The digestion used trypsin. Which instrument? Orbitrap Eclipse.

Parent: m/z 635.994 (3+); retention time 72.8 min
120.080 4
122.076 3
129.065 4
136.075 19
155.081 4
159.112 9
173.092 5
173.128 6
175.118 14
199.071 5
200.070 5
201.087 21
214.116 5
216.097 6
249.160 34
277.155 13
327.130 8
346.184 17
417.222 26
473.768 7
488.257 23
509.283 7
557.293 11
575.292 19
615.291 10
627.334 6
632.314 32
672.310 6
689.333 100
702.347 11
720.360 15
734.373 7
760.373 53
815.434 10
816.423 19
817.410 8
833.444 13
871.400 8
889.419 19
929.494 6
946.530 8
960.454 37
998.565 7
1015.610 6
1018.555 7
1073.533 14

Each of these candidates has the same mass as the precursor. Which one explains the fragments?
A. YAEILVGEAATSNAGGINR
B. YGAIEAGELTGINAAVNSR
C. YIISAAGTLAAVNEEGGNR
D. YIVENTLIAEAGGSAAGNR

The answer is YIVENTLIAEAGGSAAGNR, option D. b and y ions with a match: 1 for A, 1 for B, 3 for C and 15 for D.

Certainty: 99%
Fragment annotation: y8 at 689.333 | y9 at 760.373 | y11 at 960.454 | a2 at 249.160 | y7 at 632.314 | y4 at 417.222 | y5 at 488.257 | internal-AE at 201.087 | immonium Y at 136.075 | y10 at 889.419 | y6 at 575.292 | b7-NH3 at 816.423 | y3 at 346.184 | b6 at 720.360 | y12 at 1073.533 | y1 at 175.118 | b7 at 833.444 | b2 at 277.155 | b6-H2O at 702.347 | y7-NH3 at 615.291 | b7-H2O at 815.434 | b8 at 946.530 | y10-H2O at 871.400 | b8-NH3 at 929.494 | y8-NH3 at 672.310 | internal-NT at 216.097 | internal-AE-CO at 173.092 | internal-AG at 129.065